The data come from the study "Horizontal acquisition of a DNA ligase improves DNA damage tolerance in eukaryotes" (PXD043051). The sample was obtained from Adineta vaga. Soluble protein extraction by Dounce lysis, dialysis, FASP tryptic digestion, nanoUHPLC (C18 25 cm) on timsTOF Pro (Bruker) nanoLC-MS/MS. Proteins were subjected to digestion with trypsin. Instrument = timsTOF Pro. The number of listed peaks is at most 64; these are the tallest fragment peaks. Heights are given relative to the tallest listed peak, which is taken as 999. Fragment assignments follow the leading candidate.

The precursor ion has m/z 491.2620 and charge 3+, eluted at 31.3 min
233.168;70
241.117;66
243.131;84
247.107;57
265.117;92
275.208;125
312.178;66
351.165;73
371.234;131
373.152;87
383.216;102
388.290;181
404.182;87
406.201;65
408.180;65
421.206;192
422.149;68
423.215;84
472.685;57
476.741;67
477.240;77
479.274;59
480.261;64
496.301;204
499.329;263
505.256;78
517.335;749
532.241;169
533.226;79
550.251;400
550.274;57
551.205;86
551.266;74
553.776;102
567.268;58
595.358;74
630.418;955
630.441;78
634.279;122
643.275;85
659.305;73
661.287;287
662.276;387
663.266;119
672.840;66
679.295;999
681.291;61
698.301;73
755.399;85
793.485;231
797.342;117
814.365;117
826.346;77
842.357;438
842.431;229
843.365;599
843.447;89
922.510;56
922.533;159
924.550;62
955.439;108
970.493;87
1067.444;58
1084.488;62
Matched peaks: y(2) +KK (275.208) | y(3) +L (388.290) | y(4) +E (517.335) | y(5) +L (630.418) | y(6) +Y (793.485) | y(7) +E (922.533) | b(3) +KEY (421.206) | b(4) +E (550.251) | b(5) +E (679.295) | b(6) +Y (842.357) | b(7) +L (955.439) | b(8) +E (1084.488) | y(4)-H2O (499.329) | b(2)-NH3 (241.117) | b(3)-NH3 (404.182) | b(4)-H2O (532.241) | b(4)-NH3 (533.226) | b(5)-H2O (661.287) | b(5)-NH3 (662.276) | b(8)-NH3 (1067.444) | a(6) (814.365) | int EYL (406.201)
Candidates:
1. KEYEEYLELKK | firm
Calculated mass: 1470.7606 Da; Error: +2.4 ppm; Intensity explained: 60%; Order not fixed by the main ion series: K1-Y3